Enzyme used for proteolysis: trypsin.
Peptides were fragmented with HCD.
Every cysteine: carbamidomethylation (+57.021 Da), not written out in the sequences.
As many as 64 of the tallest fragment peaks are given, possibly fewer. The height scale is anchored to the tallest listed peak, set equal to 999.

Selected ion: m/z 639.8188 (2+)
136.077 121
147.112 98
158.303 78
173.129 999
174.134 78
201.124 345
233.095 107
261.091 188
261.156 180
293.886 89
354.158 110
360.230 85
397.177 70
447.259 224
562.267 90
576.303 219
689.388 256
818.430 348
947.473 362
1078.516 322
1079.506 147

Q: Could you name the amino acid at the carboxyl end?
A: K, that is, lysine.

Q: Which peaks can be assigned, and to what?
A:
m/z 147.11: y1
m/z 173.13: a2
m/z 174.13: a2 M+1
m/z 201.12: b2
m/z 233.10: ME-CO internal
m/z 261.09: ME internal
m/z 261.16: y3
m/z 360.23: y4
m/z 447.26: y5
m/z 576.30: y6
m/z 689.39: y7
m/z 818.43: y8
m/z 947.47: y9
m/z 1078.52: y10

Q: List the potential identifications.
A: SLMEEIESVGGK
How sure: 0.99

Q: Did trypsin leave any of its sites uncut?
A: No missed sites.

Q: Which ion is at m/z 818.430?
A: For m/z 818.430, the assignment is y8: the last 8 residues (EIESVGGK), charge 1+.